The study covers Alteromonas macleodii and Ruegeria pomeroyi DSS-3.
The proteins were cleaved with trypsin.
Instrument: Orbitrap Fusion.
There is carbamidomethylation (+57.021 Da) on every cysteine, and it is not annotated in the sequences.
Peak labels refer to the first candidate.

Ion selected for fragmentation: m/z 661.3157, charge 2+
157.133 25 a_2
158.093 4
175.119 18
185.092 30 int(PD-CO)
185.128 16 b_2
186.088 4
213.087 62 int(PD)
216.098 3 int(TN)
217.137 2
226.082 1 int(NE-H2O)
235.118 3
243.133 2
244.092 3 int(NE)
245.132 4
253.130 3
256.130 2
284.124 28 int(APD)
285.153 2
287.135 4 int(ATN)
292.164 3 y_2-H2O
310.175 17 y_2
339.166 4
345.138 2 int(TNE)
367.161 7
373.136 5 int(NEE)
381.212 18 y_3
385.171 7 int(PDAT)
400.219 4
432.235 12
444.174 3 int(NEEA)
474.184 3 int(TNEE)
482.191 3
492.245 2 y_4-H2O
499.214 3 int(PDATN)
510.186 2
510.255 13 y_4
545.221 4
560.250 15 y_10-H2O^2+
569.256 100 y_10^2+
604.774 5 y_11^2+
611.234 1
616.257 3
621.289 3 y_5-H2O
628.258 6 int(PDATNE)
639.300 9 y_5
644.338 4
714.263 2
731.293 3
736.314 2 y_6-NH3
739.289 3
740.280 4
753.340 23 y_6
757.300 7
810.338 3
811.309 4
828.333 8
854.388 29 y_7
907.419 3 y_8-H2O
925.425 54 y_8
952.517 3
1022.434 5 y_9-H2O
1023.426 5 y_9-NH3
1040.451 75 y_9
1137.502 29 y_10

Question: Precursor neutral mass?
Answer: With 1.00728 as the proton mass, (m/z − 1.00728) × 2 = 1320.617 Da.

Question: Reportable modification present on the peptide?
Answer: No, none to report.

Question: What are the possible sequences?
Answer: LAPDATNEEAYK
Confidence in the match: 0.99